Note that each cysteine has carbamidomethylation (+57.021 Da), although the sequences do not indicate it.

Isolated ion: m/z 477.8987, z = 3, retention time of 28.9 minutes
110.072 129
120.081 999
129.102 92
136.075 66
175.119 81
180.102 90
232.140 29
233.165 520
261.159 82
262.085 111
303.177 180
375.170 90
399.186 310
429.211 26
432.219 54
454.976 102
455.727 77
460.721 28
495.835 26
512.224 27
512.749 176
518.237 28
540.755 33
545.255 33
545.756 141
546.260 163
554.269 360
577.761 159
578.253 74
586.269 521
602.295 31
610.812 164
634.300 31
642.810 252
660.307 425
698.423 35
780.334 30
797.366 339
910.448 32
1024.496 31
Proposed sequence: FLM[+15.9949]NLHNNEAGR (near certain, 99%)
PTMs: oxidation on M3
Chemical formula: C60H94N20O19S
Calculated mass: 1430.6725 Da
Bond coverage: 11 of 11
Protein: Proto-oncogene Wnt-1 (WNT1, P04628)
Location: 196-207
Order taken from the database: none
Ions assigned:
110.07 → imm H
120.08 → imm F
175.12 → y1
232.14 → y2
233.17 → a2
261.16 → b2
262.09 → internal M[+15.9949]N
303.18 → y3
375.17 → internal LM[+15.9949]N
399.19 → y7^2+
432.22 → y4
455.73 → y8^2+
512.75 → y9^2+
546.26 → y5
554.27 → y10-CH4SO^2+
577.76 → y10-NH3^2+
586.27 → y10^2+
610.81 → y11-CH4SO^2+
634.30 → y11-NH3^2+
642.81 → y11^2+
660.31 → y6
780.33 → y7-NH3
797.37 → y7
910.45 → y8
1024.50 → y9

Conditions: Sample source (organism): Homo sapiens. Proteins were proteolysed with trypsin. Fragmented by HCD.